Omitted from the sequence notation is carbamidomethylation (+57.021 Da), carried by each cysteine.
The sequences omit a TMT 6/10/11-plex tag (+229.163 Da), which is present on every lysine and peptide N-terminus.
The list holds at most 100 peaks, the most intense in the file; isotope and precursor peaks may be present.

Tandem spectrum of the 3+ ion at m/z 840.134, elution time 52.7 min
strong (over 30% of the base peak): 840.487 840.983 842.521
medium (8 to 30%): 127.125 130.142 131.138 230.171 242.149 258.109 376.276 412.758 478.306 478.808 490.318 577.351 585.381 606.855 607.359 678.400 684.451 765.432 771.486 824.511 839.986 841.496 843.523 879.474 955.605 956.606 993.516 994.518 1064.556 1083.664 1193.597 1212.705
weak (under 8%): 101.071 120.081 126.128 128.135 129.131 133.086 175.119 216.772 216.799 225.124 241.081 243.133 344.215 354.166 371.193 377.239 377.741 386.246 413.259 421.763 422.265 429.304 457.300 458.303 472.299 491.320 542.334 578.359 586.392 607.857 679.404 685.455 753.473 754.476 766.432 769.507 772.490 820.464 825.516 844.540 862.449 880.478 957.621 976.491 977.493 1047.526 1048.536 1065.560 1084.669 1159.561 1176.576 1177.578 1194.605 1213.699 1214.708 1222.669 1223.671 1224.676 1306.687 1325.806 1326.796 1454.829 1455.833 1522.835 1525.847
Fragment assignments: {"376.28": "y1 +K", "490.32": "y2 +N", "577.35": "y3 +S", "678.40": "y4 +T", "765.43": "y5 +S", "879.47": "y6 +N", "993.52": "y7 +N", "1064.56": "y8 +A", "1193.60": "y9 +E", "1306.69": "y10 +L", "472.30": "b2 +EL", "585.38": "b3 +L", "684.45": "b4 +V", "771.49": "b5 +S", "842.52": "b6 +A", "955.61": "b7 +L", "1083.66": "b8 +Q", "1212.71": "b9 +E", "1454.83": "b11 +LE", "862.45": "y6-17", "976.49": "y7-17", "1047.53": "y8-17", "1176.58": "y9-17", "753.47": "b5-18", "824.51": "b6-18", "225.12": "internal EL-18", "242.15": "internal LQ", "243.13": "internal EL", "258.11": "internal QE", "371.19": "internal LQE", "101.07": "immonium Q", "230.17": "intact tag", "126.13": "reporter", "127.13": "reporter", "128.14": "reporter", "129.13": "reporter", "130.14": "reporter", "131.14": "reporter", "491.32": "y2 iso1", "578.36": "y3 iso1", "679.40": "y4 iso1", "685.46": "b4 iso1", "754.48": "b5-18 iso1", "766.43": "y5 iso1", "772.49": "b5 iso1", "825.52": "b6-18 iso1", "843.52": "b6 iso1", "880.48": "y6 iso1", "956.61": "b7 iso1", "977.49": "y7-17 iso1", "994.52": "y7 iso1", "1048.54": "y8-17 iso1", "1065.56": "y8 iso1", "1084.67": "b8 iso1", "1177.58": "y9-17 iso1", "1194.61": "y9 iso1", "1213.70": "b9 iso1", "1214.71": "b9 iso2", "1455.83": "b11 iso1"}
Proposed peptide: ELLVSALQELEANNSTSNK - 99%
Formula: C102[13C]8H186N26[15N]2O38 | Explained intensity: 61% | Bonds covered: 17 of 18 | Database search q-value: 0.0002 | Precursor neutral mass: 2517.380 Da | Stretches of unproven order: E1-L2

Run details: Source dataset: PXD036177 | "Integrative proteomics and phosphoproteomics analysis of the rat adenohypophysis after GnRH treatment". Sample origin: Rattus norvegicus. Recorded for this sample: material: adenohypophysis; multiplexed conditions: negative control and GnRH (gonadorelin) treated. The proteins had been digested by trypsin. Measured on Q Exactive HF (HCD).